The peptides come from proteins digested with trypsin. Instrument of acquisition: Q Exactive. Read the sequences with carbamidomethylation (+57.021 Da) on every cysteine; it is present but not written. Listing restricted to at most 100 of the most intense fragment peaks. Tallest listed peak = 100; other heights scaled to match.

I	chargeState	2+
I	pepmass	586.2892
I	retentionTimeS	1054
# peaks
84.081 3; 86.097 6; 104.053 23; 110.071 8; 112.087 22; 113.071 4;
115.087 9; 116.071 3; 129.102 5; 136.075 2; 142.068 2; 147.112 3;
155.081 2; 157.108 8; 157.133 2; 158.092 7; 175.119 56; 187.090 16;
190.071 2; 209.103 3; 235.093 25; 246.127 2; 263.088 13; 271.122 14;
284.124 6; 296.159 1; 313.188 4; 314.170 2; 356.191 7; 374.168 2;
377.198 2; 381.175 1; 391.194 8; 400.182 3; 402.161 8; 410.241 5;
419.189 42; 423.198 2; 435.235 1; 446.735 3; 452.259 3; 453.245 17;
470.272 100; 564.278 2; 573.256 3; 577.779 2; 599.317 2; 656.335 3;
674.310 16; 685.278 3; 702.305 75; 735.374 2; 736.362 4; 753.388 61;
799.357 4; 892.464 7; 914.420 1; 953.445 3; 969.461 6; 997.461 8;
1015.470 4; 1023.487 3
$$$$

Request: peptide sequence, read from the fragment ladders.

The precursor at m/z 586.2892 with charge 2+ has a neutral mass of 1170.564 Da.

y ions read from the C-terminal end; the starting point is water plus a proton (19.018):
y1 175.119: +156.101 = R
y 470.272: +295.153 = a stretch that the mass alone does not identify
y 599.317: +129.045 = E
y 656.335: +57.018 = G
y 753.388: +97.053 = P
From the last y ion to the whole peptide (MH+): 418.18 = a stretch that the mass alone does not identify

b ladder from the N-terminus, baseline proton = 1.007:
b2 263.088: +262.081 = possibly D + F, or D + M(+15.99), or M + M
b3 419.189: +156.101 = R
b 702.305: +283.116 = possibly P + W
b 799.357: +97.052 = P
b 997.461: +198.104 = possibly P + T
Going from the last b ion to the whole peptide (MH+ minus water): 156.10 = R

Together the steps give [gap 262.081]RPGEP[gap 198.104]R, with each open stretch written as its mass.

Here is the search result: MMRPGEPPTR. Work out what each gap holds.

262.081 Da is MM, whose residues add up to 262.081.
198.104 Da is PT, whose residues add up to 198.100.
Total: 1170.564 Da calculated, 1170.564 Da from the precursor.

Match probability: 99%
Peak identities: 104.05 -> M immonium; 112.09 -> R-NH3 immonium; 155.08 -> int. PG; 157.11 -> y(1)-H2O; 158.09 -> y(1)-NH3; 175.12 -> y(1); 235.09 -> a(2); 263.09 -> b(2); 284.12 -> int. PGE; 296.16 -> int. PPT; 356.19 -> y(3)-NH3; 377.20 -> y(7)^2; 381.18 -> int. PGEP; 391.19 -> a(3); 400.18 -> b(7)^2; 402.16 -> b(3)-NH3; 419.19 -> b(3); 446.74 -> y(8)-NH3^2; 452.26 -> y(4)-H2O; 453.25 -> y(4)-NH3; 470.27 -> y(4); 577.78 -> prec-NH3^2; 599.32 -> y(5); 656.34 -> y(6); 674.31 -> a(6); 685.28 -> b(6)-NH3; 702.31 -> b(6); 735.37 -> y(7)-H2O; 736.36 -> y(7)-NH3; 753.39 -> y(7); 799.36 -> b(7); 892.46 -> y(8)-NH3; 969.46 -> a(9); 997.46 -> b(9)